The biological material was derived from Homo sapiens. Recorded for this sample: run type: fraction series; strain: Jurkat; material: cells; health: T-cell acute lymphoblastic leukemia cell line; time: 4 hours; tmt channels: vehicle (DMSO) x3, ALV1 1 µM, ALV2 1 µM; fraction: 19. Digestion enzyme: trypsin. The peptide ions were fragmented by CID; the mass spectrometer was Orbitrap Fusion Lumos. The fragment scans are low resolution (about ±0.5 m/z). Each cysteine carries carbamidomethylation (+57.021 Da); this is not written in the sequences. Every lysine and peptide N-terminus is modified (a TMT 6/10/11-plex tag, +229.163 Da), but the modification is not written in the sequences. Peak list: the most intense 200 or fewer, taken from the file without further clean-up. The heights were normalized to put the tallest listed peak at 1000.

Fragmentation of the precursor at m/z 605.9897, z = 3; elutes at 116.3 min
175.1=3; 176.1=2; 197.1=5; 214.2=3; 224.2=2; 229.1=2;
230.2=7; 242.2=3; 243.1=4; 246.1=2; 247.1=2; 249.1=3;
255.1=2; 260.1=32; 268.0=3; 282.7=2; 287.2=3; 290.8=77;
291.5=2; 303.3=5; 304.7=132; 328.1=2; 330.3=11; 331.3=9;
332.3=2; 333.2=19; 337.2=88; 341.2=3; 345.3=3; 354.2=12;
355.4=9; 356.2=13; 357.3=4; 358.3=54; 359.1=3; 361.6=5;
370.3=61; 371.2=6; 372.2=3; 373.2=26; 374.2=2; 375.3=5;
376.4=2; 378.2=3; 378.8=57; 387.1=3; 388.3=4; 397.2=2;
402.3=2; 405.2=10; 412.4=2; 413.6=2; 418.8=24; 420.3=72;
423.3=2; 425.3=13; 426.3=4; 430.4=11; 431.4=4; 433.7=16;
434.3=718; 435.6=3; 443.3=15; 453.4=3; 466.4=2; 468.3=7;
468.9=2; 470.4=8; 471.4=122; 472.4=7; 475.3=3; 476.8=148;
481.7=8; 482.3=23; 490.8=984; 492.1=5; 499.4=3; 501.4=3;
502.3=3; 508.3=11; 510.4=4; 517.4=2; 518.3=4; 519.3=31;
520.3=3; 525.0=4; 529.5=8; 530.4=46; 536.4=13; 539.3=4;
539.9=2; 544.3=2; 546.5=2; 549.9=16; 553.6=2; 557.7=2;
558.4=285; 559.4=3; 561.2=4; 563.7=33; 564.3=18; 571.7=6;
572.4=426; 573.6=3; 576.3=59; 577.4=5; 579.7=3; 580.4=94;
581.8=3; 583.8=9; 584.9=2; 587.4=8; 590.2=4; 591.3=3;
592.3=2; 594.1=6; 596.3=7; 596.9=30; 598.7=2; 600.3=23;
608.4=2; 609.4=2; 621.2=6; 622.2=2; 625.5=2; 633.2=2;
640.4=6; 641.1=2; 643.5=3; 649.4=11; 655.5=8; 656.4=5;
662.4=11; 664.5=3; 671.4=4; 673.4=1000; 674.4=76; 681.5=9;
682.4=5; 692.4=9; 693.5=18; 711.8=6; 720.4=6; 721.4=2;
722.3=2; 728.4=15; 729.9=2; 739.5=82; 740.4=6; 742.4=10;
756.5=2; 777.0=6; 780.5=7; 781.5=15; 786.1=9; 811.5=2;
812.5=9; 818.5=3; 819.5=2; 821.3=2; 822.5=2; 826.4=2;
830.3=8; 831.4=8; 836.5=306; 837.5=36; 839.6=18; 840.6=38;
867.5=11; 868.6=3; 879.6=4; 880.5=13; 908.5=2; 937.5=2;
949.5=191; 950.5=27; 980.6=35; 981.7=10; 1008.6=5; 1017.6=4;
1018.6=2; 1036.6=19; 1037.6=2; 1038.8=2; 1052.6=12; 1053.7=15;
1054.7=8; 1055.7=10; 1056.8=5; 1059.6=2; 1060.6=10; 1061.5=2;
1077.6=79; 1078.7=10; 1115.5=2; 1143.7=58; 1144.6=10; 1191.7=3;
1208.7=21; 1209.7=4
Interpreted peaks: 260.1 is y4++, 304.7 is b3++, 337.2 is y6++, 358.3 is b1, 370.3 is b4++, 418.8 is y7++, 434.3 is b5++, 471.4 is b2, 472.4 is b2 isotope, 490.8 is b6++, 519.3 is y4, 520.3 is y4 isotope, 530.4 is y9-H2O++, 558.4 is y5-H2O, 559.4 is y5-H2O isotope, 572.4 is b7++, 576.3 is y5, 577.4 is y5 isotope, 580.4 is a3, 673.4 is y6 or y11++, 739.5 is b4, 740.4 is b4 isotope, 836.5 is y7, 837.5 is y7 isotope, 949.5 is y8, 950.5 is y8 isotope, 980.6 is b6, 981.7 is b6 isotope, 1077.6 is y9, 1078.7 is y9 isotope, 1143.7 is b7, 1144.6 is b7 isotope, 1208.7 is y10, 1209.7 is y10 isotope
Candidate sequences:
1. QLHMQLYPGWSAR	firm
Modified residues: only the fixed ones
Calculated monoisotopic mass: 1814.9453 Da
Precursor error: +1.1 ppm
Share of listed intensity explained: 78%
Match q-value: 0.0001